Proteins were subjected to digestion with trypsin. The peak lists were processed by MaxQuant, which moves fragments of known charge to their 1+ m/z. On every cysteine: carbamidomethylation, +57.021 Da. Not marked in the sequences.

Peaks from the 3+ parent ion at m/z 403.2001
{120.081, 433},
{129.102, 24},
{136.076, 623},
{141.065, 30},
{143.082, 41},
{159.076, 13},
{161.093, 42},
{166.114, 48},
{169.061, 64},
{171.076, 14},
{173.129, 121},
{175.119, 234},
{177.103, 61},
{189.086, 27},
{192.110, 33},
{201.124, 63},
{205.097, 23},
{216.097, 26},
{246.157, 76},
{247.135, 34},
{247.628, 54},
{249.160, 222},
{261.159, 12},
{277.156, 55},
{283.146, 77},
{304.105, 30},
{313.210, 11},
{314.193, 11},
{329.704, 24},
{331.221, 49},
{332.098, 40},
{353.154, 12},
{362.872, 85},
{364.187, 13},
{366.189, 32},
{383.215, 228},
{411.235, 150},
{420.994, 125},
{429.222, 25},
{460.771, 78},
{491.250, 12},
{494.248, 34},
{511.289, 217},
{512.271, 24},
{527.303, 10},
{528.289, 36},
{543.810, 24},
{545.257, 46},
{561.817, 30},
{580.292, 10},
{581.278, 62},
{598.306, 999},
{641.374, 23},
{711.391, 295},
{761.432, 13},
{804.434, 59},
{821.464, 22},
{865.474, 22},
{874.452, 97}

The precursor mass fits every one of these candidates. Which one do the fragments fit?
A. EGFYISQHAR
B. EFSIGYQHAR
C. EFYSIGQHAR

Choose A, EGFYISQHAR. Matched b and y ions stand at 7 for A, 5 for B and 4 for C.

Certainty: 99%
Fragment matches:
mz,ion
120.08,imm(F)
136.08,imm(Y)
159.08,a2
169.06,b2-H2O
173.13,internal-IS-CO
175.12,y1
177.10,internal-GF-CO
192.11,y3 2+
201.12,internal-IS
205.10,internal-GF
216.10,internal-SQ
246.16,y2
247.63,y4-NH3 2+
249.16,internal-YI-CO
277.16,internal-YI
353.15,internal-SQH
364.19,internal-YIS
366.19,y3-NH3
383.22,y3
429.22,y7-NH3 2+
494.25,y4-NH3
580.29,y5-H2O
581.28,y5-NH3
598.31,y5
711.39,y6
874.45,y7